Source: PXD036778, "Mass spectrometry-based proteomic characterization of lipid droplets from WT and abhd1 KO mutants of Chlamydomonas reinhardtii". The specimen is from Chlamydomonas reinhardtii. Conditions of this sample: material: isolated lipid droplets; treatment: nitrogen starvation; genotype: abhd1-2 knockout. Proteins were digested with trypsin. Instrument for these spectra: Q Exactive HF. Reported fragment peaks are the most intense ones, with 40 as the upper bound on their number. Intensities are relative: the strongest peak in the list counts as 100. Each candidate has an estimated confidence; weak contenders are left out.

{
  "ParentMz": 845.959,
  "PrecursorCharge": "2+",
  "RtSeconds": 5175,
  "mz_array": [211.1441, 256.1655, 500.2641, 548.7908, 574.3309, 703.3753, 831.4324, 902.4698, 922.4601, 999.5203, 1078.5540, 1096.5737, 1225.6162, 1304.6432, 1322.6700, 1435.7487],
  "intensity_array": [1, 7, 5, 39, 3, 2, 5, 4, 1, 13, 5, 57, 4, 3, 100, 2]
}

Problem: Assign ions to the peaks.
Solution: 574.33 -> y6, 703.38 -> y7, 831.43 -> y9, 902.47 -> y10, 999.52 -> y11, 500.26 -> y11++, 1096.57 -> y12, 548.79 -> y12++, 1225.62 -> y13, 1322.67 -> y14, 1435.75 -> y15, 256.17 -> b3, 1078.55 -> y12-H2O, 211.14 -> int LP

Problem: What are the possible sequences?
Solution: {"AALLPEPPAGAEGSAAIR": "secure"}

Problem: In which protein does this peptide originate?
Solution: UBX domain-containing protein (CHLRE_03g200100v5, A0A2K3DZI1), residues 425 to 442.